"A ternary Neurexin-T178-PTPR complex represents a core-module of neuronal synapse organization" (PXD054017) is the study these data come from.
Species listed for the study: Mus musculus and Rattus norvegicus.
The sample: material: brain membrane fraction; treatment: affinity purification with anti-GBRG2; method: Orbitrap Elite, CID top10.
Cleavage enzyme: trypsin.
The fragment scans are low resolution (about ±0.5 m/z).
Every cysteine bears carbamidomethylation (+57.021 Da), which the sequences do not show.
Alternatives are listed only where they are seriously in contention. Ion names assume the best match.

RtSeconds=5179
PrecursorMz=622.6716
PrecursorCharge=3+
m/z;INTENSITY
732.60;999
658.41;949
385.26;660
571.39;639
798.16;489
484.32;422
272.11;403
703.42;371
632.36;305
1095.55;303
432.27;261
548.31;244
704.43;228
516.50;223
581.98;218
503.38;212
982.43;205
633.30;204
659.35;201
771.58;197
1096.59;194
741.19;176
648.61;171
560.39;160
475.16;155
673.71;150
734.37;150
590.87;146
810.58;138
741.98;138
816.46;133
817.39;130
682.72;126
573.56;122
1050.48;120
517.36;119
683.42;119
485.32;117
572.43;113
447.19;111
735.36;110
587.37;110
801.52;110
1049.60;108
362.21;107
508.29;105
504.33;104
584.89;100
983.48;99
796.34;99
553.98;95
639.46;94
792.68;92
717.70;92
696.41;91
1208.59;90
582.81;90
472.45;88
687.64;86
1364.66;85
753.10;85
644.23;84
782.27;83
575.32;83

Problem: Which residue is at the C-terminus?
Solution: Arginine, written R.

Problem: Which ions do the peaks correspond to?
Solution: 272.11 [y2], 385.26 [y3], 484.32 [y4], 571.39 [y5], 658.41 [y6], 771.58 [y7], 696.41 [y13^2+], 753.10 [y14^2+], 810.58 [y15^2+], 362.21 [b3], 475.16 [b4], 796.34 [b7], 982.43 [b9], 1095.55 [b10], 548.31 [b10^2+], 1208.59 [b11], 648.61 [b12^2+], 798.16 [b15^2+], 639.46 [b12-H2O^2+], 1364.66 [b13-H2O], 732.60 [b14-H2O^2+], 485.32 [y4 M+1], 572.43 [y5 M+1], 659.35 [y6 M+1], 983.48 [b9 M+1], 1096.59 [b10 M+1]

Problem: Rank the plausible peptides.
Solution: VFDISSFADLLSSVLPR [99%]

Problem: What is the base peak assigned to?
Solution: The annotation at m/z 732.60 is b14-H2O^2+, which stands for the first 14 residues (VFDISSFADLLSSV), charge 2+ after loss of water.

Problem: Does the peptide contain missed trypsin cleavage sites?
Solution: Missed sites: 0.